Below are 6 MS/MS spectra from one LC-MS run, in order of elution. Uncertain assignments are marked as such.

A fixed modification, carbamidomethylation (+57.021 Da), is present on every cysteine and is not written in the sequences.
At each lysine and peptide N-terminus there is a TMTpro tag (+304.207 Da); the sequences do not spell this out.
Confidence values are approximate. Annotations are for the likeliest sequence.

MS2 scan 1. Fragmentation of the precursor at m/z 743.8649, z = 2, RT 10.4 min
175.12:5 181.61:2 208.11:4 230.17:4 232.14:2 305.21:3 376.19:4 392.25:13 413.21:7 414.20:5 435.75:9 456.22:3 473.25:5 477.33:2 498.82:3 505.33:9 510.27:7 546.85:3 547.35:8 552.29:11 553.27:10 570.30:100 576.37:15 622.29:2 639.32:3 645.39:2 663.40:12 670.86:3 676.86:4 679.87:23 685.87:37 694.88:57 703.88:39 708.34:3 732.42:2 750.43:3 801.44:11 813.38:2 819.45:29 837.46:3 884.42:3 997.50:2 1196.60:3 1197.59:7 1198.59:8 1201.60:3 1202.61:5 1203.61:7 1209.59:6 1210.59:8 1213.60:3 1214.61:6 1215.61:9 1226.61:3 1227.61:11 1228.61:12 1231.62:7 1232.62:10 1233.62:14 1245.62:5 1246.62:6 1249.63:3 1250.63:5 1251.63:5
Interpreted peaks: 570.30: y(6)+, 694.88: prec-H3PO4++, 819.45: b(6)-H3PO4+, 576.37: b(3)+, 392.25: b(1)+, 663.40: b(4)+, 552.29: y(6)-H2O+, 553.27: y(6)-NH3+, 505.33: b(2)+, 473.25: y(5)+, 175.12: y(1)+, 376.19: y(4)+, 456.22: y(5)-NH3+, 305.21: tag ion, 884.42: y(10)-H3PO4+, 639.32: y(7)-H3PO4+, 750.43: b(5)+, 477.33: a(2)+, 232.14: y(2)+, 732.42: b(5)-H2O+, 813.38: y(9)-H3PO4+, 997.50: y(11)-H3PO4+, 645.39: b(4)-H2O+
Ranked matches: {"SLASSS[Phospho]PPGSGR": "confident"}
Cleavages seen: 10 of 11
Precursor neutral mass: 1485.715 Da
Specificity: one end was not made by the enzyme

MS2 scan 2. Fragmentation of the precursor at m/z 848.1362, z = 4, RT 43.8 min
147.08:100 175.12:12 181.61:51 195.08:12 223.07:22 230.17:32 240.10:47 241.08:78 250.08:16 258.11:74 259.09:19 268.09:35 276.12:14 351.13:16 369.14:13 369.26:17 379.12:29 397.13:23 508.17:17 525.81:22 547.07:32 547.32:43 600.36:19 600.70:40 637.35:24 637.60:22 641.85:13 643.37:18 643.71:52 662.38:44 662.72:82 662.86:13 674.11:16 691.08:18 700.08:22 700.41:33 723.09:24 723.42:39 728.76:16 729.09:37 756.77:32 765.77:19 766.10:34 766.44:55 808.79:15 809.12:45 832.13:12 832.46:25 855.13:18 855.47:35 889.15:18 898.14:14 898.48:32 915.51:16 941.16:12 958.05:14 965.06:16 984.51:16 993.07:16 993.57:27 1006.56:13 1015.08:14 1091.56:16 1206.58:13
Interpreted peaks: 147.08: y(1)+, 662.72: b(9)+++ isotope, 258.11: y(2)-H2O+, 662.38: b(9)+++, 600.70: b(7)+++ isotope, 700.41: b(10)+++ isotope, 993.57: b(9)++ isotope, 700.08: b(10)+++, 259.09: y(2)-NH3+, 600.36: b(7)+++, 643.37: b(8)+++, 369.26: b(1)++, 993.07: b(9)++, 276.12: y(2)+
Ranked matches: {"KLEKEEEEGIS[Phospho]QES[Phospho]S[Phospho]EEEQ": "possible"}
Precursor neutral mass: 3388.516 Da

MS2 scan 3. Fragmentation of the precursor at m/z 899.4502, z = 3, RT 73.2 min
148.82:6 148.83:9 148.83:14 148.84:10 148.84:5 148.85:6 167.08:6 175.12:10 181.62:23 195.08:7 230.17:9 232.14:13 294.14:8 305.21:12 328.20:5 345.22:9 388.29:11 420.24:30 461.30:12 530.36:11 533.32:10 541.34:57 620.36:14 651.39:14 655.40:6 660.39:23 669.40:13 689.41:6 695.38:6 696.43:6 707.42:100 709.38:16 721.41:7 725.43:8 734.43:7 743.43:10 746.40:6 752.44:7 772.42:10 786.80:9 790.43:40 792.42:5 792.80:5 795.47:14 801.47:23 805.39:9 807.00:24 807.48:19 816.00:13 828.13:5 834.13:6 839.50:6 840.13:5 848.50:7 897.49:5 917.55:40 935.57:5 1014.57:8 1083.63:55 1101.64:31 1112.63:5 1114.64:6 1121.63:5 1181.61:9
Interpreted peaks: 707.42: y(7)-H3PO4+, 541.34: y(5)+, 917.55: y(9)-H3PO4+, 790.43: b(5)-H3PO4+, 420.24: b(1)+, 660.39: b(7)-H3PO4++, 709.38: b(7)++, 620.36: b(3)+, 232.14: y(2)+, 305.21: tag ion, 530.36: internal PK, 175.12: y(1)+, 533.32: b(2)+, 805.39: y(7)+, 345.22: y(3)+, 1181.61: y(11)-H3PO4+, 721.41: b(4)+, 328.20: y(3)-NH3+, 792.42: b(9)-H3PO4++, 897.49: b(11)-H3PO4++
Ranked matches: {"DLSTS[Phospho]PKPS[Phospho]PIPS[Phospho]PVLGR": "probable"}
Cleavages seen: 10 of 17
Precursor neutral mass: 2695.329 Da

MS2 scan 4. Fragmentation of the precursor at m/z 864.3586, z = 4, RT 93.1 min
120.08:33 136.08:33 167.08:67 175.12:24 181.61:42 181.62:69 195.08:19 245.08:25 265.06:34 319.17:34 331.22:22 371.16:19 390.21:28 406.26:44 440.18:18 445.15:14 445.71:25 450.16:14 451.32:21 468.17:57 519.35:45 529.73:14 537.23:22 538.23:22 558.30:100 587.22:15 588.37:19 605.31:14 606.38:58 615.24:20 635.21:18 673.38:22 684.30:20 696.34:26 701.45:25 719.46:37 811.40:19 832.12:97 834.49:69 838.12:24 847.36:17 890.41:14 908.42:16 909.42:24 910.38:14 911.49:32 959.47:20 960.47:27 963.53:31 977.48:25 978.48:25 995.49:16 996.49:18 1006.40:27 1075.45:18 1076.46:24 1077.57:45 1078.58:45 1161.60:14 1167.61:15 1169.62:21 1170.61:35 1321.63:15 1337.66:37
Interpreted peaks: 558.30: y(6)+, 834.49: b(5)+, 606.38: b(3)+, 1078.58: b(7)+ isotope, 1077.57: b(7)+, 519.35: b(2)+, 406.26: b(1)+, 719.46: b(4)+, 1337.66: b(9)+, 319.17: y(3)+, 120.08: imm. F, 136.08: imm. Y, 963.53: b(6)+, 390.21: y(4)+, 701.45: b(4)-H2O+, 1076.46: y(11)-H3PO4+ isotope, 175.12: y(1)+, 538.23: y(11)-H3PO4++, 371.16: internal PTGD, 811.40: y(9)-H3PO4+, 588.37: b(3)-H2O+, 1075.45: y(11)-H3PO4+, 635.21: internal PS[Phospho]PTGD, 587.22: y(11)++
Ranked matches: {"TISIDENMEPS[Phospho]PTGDFYPS[Phospho]PSS[Phospho]PAAGSR": "possible", "TISIDENMEPS[Phospho]PTGDFYPS[Phospho]PS[Phospho]SPAAGSR": "unlikely", "TISIDENMEPSPT[Phospho]GDFYPS[Phospho]PSS[Phospho]PAAGSR": "unlikely", "TISIDENMEPSPTGDFY[Phospho]PS[Phospho]PSS[Phospho]PAAGSR": "unlikely"}
The fragments leave the site open.
Precursor neutral mass: 3453.405 Da

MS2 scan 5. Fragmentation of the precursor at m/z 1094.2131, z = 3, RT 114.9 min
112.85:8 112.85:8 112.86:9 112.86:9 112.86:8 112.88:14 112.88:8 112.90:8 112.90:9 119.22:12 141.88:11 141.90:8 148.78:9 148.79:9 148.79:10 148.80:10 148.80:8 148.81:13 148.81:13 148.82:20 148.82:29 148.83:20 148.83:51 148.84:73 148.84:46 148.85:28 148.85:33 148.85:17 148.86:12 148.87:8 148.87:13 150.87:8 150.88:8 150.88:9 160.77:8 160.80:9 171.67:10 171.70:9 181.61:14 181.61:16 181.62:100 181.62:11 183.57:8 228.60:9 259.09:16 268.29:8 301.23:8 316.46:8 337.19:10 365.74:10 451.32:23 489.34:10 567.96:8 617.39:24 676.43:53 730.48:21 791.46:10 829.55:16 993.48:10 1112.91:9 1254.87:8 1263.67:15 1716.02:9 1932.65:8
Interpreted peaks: 676.43: y(3)+, 617.39: b(4)+, 451.32: y(1)+, 730.48: b(5)+, 829.55: b(6)+, 791.46: y(4)+, 489.34: b(2)+
Ranked matches: {"ALGALVDSCAPGLCPDWESWDPQK": "probable"}
Cleavages seen: 7 of 23
Precursor neutral mass: 3279.617 Da

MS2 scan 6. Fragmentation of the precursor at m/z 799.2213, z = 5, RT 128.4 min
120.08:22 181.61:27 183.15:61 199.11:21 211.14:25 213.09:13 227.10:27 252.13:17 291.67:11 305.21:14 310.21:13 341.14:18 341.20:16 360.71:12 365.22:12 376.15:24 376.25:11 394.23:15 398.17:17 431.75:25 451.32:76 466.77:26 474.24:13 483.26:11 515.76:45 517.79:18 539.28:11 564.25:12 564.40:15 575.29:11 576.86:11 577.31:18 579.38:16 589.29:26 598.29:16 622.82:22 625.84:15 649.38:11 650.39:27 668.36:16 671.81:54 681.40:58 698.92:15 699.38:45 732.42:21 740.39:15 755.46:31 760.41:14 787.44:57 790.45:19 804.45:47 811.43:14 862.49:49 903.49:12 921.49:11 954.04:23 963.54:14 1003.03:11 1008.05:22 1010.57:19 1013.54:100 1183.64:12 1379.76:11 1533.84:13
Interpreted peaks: 1013.54: y(9)+, 681.40: b(4)-H3PO4+, 787.44: y(7)+, 671.81: b(9)++, 515.76: b(7)-H2O++, 589.29: b(8)-H2O++, 120.08: imm. F, 622.82: b(9)-H3PO4++, 1008.05: y(20)++, 577.31: y(5)+, 252.13: y(4)-NH3++, 598.29: b(8)++, 341.20: b(4)-H3PO4++, 394.23: y(7)++, 305.21: tag ion, 474.24: b(6)++, 1533.84: y(15)+, 310.21: internal PIV, 365.22: internal PPVA, 564.25: internal PATFM[Oxidation], 1183.64: y(11)+, 539.28: internal PPTSVG, 1379.76: y(13)+, 291.67: b(3)-H3PO4++
Ranked matches: {"HAS[Phospho]VPATFM[Oxidation]PIVVPEPPTSVGPPVAVPEPIGFPTR via the M+1 peak": "probable"}
Cleavages seen: 10 of 34
Precursor neutral mass: 3991.070 Da (M+1 peak)

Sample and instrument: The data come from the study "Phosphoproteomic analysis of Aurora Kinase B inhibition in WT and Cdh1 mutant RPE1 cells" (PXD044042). Derived from Homo sapiens. Enzyme: trypsin. Which instrument and fragmentation? Orbitrap Eclipse and HCD.